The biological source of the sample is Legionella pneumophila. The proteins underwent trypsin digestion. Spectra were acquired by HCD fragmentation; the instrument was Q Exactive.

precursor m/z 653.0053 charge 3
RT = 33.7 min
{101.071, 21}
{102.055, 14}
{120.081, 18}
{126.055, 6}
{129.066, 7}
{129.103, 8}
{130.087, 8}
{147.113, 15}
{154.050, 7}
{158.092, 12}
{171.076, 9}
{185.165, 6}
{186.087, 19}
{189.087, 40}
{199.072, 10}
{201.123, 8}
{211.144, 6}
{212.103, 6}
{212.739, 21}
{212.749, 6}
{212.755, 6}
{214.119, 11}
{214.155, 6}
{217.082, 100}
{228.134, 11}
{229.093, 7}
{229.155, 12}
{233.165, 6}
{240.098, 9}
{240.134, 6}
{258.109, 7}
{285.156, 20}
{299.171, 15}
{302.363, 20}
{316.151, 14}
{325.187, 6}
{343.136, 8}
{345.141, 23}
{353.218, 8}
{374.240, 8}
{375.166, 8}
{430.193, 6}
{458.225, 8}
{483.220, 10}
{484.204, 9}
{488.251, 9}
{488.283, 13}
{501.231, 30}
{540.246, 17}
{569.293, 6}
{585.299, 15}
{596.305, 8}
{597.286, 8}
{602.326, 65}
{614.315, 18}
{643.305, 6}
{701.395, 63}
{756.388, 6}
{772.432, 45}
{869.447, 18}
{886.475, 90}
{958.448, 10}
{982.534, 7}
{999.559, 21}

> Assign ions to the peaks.
147.11 (y1 +K) | 374.24 (y3 +NI) | 488.28 (y4 +N) | 602.33 (y5 +N) | 701.40 (y6 +V) | 772.43 (y7 +A) | 886.48 (y8 +N) | 999.56 (y9 +I) | 217.08 (b2 +SE) | 316.15 (b3 +V) | 430.19 (b4 +N) | 501.23 (b5 +A) | 614.32 (b6 +L) | 958.45 (b9 +SEQ) | 129.10 (y1-H2O) | 130.09 (y1-NH3) | 585.30 (y5-NH3) | 869.45 (y8-NH3) | 982.53 (y9-NH3) | 199.07 (b2-H2O) | 483.22 (b5-H2O) | 484.20 (b5-NH3) | 596.31 (b6-H2O) | 597.29 (b6-NH3) | 189.09 (a2) | 158.09 (internal NA-CO) | 186.09 (internal NA) | 201.12 (internal LS) | 214.12 (internal VN) | 228.13 (internal IN) | 229.09 (internal NN) | 240.10 (internal EQ-H2O) | 258.11 (internal EQ) | 285.16 (internal VNA) | 299.17 (internal NAL) | 343.14 (internal NNN) | 345.14 (internal SEQ) | 458.23 (internal LSEQ) | 101.07 (immonium Q) | 102.06 (immonium E)

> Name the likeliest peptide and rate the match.
SEVNALSEQINAVNNNIK, high, 99%

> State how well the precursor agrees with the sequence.
m/z (calc) = 653.0044; error = +1.4 ppm.

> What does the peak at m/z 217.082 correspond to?
m/z 217.082 corresponds to b2, i.e. the first 2 residues (SE), charge 1+.

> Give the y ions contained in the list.
y1, y3, y4, y5, y6, y7, y8 and y9.

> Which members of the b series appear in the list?
b2, b3, b4, b5, b6 and b9.